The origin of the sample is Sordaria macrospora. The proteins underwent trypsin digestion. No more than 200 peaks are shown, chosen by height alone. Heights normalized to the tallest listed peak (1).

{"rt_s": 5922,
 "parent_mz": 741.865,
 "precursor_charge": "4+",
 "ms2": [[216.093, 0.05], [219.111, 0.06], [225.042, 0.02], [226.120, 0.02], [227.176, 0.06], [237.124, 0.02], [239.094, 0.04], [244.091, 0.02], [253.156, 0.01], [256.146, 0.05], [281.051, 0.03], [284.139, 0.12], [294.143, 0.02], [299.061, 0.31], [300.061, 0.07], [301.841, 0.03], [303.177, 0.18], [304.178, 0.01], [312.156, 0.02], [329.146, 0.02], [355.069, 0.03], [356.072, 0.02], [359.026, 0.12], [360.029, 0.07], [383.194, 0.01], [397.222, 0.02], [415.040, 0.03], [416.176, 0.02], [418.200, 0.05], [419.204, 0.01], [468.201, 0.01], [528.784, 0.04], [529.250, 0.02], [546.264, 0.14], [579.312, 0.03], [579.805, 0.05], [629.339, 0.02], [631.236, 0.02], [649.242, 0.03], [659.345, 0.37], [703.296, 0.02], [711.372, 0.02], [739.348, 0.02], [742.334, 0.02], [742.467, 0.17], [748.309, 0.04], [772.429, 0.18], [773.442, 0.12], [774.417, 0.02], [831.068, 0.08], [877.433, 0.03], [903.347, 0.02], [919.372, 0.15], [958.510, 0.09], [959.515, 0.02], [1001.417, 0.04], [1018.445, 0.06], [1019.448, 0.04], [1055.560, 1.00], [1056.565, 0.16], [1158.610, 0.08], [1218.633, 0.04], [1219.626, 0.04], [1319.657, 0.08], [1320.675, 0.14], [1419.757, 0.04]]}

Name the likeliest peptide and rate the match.
FAEDADVNGVLSQAEVTYPWLLQDGAR - 99%

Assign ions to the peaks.
y9 at 1055.560 | y6 at 659.345 | y7 at 772.429 | y3 at 303.177 | y9 isotope at 1056.565 | b9 at 919.372 | y5 at 546.264 | int. PW at 284.139 | y8 at 958.510 | y21^2+ at 1158.610 | y11 at 1319.657 | b10 at 1018.445 | int. LL at 227.176 | b2 at 219.111 | y4 at 418.200 | b10-NH3 at 1001.417 | y10 isotope at 1219.626 | b7 at 748.309 | y10 at 1218.633 | b10 isotope at 1019.448 | b6 at 649.242 | int. PWL at 397.222 | int. SQAE at 416.176 | int. DVN at 329.146 | b6-H2O at 631.236 | int. QD at 244.091 | y8 isotope at 959.515 | y4 isotope at 419.204 | y3 isotope at 304.178

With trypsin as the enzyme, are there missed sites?
Missed sites: 0.